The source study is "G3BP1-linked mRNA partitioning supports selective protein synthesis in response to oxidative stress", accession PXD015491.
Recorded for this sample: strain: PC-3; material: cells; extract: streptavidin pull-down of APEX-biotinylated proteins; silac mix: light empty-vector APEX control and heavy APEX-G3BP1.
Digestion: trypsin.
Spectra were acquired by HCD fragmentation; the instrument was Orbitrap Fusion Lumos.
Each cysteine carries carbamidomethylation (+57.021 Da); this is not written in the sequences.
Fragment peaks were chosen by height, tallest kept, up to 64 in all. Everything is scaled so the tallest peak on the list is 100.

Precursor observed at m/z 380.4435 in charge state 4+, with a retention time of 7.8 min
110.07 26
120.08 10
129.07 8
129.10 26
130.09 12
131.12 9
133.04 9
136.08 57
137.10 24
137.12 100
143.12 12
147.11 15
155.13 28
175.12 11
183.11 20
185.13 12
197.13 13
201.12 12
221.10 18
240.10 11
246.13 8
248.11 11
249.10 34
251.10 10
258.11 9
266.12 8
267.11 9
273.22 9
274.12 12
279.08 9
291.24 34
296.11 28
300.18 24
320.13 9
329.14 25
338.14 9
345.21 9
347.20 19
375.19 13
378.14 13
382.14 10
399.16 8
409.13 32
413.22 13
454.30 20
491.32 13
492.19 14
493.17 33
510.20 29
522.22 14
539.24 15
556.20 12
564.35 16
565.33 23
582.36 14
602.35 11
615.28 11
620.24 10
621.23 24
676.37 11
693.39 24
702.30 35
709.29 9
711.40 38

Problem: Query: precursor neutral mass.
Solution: Neutral mass: 1517.745 Da; formula: (m/z − 1.00728) × 4.

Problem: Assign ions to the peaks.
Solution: 110.07 imm H, 136.08 imm Y, 137.12 y1-H2O, 155.13 y1, 291.24 y2, 347.20 y5-H2O^2, 382.14 HED internal, 454.30 y3, 510.20 QHED internal, 564.35 y4-H2O, 565.33 y4-NH3, 582.36 y4, 693.39 y5-H2O, 709.29 b6, 711.40 y5

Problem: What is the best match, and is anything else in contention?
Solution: {"AQHEDQVEQYK[+8.0142]K[+8.0142]": "99%"}